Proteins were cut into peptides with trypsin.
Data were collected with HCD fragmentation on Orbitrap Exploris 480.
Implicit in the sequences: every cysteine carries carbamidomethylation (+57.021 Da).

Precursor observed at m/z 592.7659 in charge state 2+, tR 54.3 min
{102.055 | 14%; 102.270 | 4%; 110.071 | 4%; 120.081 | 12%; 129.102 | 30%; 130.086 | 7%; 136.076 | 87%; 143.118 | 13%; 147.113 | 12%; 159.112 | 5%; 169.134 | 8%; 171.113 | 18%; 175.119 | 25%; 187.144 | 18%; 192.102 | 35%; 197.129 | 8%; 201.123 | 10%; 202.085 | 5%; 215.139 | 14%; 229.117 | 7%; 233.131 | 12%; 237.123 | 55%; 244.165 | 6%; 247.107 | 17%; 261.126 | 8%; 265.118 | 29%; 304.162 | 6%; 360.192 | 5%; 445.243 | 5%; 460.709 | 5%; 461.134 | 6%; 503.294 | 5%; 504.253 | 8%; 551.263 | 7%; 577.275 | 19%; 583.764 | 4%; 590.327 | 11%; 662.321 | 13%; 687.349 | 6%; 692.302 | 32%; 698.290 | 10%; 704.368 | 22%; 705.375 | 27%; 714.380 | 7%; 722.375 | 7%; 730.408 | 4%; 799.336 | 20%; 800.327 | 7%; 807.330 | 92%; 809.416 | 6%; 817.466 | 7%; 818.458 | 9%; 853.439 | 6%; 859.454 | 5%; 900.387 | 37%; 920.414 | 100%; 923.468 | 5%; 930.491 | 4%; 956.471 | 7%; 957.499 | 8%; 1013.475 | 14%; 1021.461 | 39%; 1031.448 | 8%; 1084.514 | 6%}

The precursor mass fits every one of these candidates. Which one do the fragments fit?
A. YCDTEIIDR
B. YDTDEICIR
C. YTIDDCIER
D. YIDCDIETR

C

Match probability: 0.99
Peak annotations: 920.41 is y7, 807.33 is y6, 136.08 is Y immonium, 237.12 is a2, 1021.46 is y8, 692.30 is y5, 265.12 is b2, 175.12 is y1, 577.28 is y4, 187.14 is internal TI-CO, 247.11 is b2-H2O, 102.06 is E immonium, 215.14 is internal TI, 201.12 is internal ID-CO, 197.13 is internal TI-H2O, 229.12 is internal ID, 304.16 is y2, 360.19 is b3-H2O, 460.71 is y7++, 583.76 is parent-H2O++
Probably mixed in: VAITTSCFER (2+, m/z 592.29): 171.11 is b2, 698.29 is y5, 799.34 is y6, 900.39 is y7, 1013.48 is y8, 1084.51 is y9